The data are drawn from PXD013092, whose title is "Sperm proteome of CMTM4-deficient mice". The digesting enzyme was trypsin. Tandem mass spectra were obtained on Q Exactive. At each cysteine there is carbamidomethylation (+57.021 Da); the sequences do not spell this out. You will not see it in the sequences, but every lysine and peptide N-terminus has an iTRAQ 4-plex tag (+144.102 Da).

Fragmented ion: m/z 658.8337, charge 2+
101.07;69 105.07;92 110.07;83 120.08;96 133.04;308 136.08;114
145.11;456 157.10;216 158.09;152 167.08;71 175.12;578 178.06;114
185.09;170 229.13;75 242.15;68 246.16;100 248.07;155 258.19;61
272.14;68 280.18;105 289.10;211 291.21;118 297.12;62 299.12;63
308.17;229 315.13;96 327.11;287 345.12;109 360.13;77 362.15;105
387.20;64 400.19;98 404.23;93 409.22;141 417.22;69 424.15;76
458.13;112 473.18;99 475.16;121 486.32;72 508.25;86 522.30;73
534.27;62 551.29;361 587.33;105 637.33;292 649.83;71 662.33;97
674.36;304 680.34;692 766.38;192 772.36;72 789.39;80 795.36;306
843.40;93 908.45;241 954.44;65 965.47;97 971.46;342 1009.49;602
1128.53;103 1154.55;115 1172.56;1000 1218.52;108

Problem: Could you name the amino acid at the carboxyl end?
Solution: Arginine, symbol R.

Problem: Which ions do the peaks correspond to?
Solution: imm. F (120.08); imm. Y (136.08); intact tag (145.11); y1-NH3 (158.09); y1 (175.12); y2-NH3 (229.13); y2 (246.16); a1 (280.18); b1 (308.17); y4-NH3 (387.20); y4 (404.23); b2 (409.22); b3 (522.30); y5-NH3 (534.27); y5 (551.29); b4 (637.33); p-H2O^2+ (649.83); y6-H2O (662.33); y6 (680.34); b5 (766.38); y7 (795.36); y8 (908.45); y9 (1009.49)

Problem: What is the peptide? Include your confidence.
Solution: YTLDEFGTAR - 99%

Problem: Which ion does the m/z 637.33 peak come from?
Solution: m/z 637.33 is assigned as b4, that is, the first 4 residues (YTLD), charge 1+.